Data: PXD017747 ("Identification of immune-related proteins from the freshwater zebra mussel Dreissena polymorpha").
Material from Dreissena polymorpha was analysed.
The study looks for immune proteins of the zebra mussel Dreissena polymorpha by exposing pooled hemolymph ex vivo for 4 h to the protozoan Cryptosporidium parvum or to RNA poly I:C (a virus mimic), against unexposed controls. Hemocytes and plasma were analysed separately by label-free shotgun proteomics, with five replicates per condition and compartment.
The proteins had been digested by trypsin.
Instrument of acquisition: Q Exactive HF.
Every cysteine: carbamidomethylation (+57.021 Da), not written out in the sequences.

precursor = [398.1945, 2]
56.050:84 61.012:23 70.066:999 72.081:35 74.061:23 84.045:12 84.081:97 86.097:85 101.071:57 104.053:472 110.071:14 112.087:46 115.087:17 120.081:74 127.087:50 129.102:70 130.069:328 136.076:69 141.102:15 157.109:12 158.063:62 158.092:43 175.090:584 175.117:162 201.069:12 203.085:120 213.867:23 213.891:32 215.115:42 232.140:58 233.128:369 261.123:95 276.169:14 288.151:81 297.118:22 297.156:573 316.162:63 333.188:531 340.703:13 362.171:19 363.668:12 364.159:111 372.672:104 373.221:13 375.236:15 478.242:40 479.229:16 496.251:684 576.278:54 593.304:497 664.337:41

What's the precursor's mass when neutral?
Neutral mass = 2 × (m/z − 1.00728) = 794.374 Da.

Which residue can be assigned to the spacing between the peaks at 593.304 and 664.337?
The two peaks differ by 71.033; this matches alanine (A), residue mass 71.037.

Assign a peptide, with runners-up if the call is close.
* MAPYTGR (confidence 0.99)

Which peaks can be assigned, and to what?
ion	m/z
y1+	175.117
y2+	232.140
y3+	333.188
y4+	496.251
y5+	593.304
y5++	297.156
y6+	664.337
b2+	203.085
y1-H2O+	157.109
y1-NH3+	158.092
y2-NH3+	215.115
y3-NH3+	316.162
y4-H2O+	478.242
y4-NH3+	479.229
y5-NH3+	576.278
y5-H2O++	288.151
a2+	175.090
int(PY-CO)	233.128
int(PY)	261.123
int(PYT)	362.171
imm P	70.066
imm T	74.061
imm M	104.053
imm R-NH3	112.087
imm Y	136.076

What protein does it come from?
F-actin cross-linking protein (DPMN_090261, A0A9D4KXE1), residues 862 to 868.

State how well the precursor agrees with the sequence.
The theoretical m/z is 398.1945, which gives an error of -0.1 ppm.

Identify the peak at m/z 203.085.
Identity of m/z 203.085: b2+ - the first 2 residues (MA), charge 1+.

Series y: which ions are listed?
y1, y2, y3, y4, y5 and y6.